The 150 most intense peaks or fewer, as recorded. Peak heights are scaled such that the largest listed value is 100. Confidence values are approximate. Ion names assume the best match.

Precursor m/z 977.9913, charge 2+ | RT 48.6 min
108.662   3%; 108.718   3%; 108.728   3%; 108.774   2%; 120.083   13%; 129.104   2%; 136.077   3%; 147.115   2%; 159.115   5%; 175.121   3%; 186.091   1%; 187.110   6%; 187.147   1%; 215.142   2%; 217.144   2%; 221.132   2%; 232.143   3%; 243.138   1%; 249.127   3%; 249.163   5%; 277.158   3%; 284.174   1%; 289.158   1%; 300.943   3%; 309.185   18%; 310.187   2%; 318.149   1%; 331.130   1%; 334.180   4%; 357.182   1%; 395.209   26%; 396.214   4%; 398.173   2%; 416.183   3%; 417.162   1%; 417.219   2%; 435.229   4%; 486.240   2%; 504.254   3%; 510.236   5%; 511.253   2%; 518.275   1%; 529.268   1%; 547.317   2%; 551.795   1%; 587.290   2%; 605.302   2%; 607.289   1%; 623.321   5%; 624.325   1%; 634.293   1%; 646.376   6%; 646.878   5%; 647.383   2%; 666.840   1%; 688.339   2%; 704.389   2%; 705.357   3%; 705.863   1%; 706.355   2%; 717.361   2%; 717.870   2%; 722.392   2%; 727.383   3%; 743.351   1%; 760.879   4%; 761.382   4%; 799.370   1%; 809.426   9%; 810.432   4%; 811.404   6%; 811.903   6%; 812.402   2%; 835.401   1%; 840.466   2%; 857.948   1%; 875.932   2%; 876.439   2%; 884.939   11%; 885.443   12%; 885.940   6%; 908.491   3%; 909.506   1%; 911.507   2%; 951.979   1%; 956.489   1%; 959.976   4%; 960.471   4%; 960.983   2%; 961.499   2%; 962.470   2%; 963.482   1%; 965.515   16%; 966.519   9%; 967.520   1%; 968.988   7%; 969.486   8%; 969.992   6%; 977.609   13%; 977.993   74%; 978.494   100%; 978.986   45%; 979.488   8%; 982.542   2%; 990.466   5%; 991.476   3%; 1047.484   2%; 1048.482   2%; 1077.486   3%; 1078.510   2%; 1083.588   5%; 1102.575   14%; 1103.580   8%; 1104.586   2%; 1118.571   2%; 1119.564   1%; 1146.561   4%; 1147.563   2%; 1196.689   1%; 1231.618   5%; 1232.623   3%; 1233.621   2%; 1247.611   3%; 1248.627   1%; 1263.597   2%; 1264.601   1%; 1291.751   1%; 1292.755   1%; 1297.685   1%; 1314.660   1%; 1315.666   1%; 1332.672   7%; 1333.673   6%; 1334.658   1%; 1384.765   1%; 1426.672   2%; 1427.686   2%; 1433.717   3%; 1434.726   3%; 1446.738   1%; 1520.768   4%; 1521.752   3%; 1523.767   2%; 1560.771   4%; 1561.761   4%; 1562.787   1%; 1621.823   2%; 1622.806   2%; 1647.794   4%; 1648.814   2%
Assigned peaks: 175.121 [y1 +R]; 232.143 [y2 +G]; 395.209 [y3 +Y]; 510.236 [y4 +D]; 623.321 [y5 +L]; 722.392 [y6 +V]; 809.426 [y7 +S]; 908.491 [y8 +V]; 965.515 [y9 +G]; 1102.575 [y10 +H]; 551.795 [y10^2+]; 1231.618 [y11 +E]; 1332.672 [y12 +T]; 666.840 [y12^2+]; 1433.717 [y13 +T]; 717.361 [y13^2+]; 760.879 [y14^2+ +S]; 811.404 [y15^2+ +T]; 884.939 [y16^2+ +F]; 187.110 [b2 +SV]; 334.180 [b3 +F]; 435.229 [b4 +T]; 990.466 [b9]; 1047.484 [b10 +G]; 1146.561 [b11 +V]; 1560.771 [b15]; 1314.660 [y12-H2O]; 875.932 [y16-H2O^2+]; 417.219 [b4-H2O]; 504.254 [b5-H2O]; 605.302 [b6-H2O]; 835.401 [b8-H2O]; 159.115 [a2]; 962.470 [a9]; 968.988 [precursor-H2O^2+]; 977.993 [precursor^2+]; 221.132 [int FT-CO]; 249.127 [int FT]; 120.083 [imm(F)]; 136.077 [imm(Y)]; 396.214 [y3 iso1]; 624.325 [y5 iso1]; 761.382 [y14^2+ iso1]; 810.432 [y7 iso1]; 811.903 [y15^2+ iso1]; 812.402 [y15^2+ iso2]; 876.439 [y16-H2O^2+ iso1]; 885.443 [y16^2+ iso1]; 885.940 [y16^2+ iso2]; 963.482 [a9 iso1]; 966.519 [y9 iso1]; 967.520 [y9 iso2]; 969.486 [precursor-H2O^2+ iso1]; 969.992 [precursor-H2O^2+ iso2]; 978.494 [precursor^2+ iso1]; 991.476 [b9 iso1]; 1048.482 [b10 iso1]; 1103.580 [y10 iso1]; 1104.586 [y10 iso2]; 1147.563 [b11 iso1]; 1232.623 [y11 iso1]; 1233.621 [y11 iso2]; 1315.666 [y12-H2O iso1]; 1333.673 [y12 iso1]; 1434.726 [y13 iso1]
Likeliest peptide: SVFTSTTEHGVSVLDYGR, probability 0.99
Chemical formula: C85H131N23O30
Error: +12.7 ppm
Neutral mass: 1953.968 Da

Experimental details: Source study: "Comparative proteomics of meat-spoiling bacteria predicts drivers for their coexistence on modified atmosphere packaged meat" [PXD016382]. Sample details: material: bacterial cells; medium: meat simulation medium; time: exponential growth phase. Digestion was done with trypsin. Run on Q Exactive HF-X, fragmented with HCD.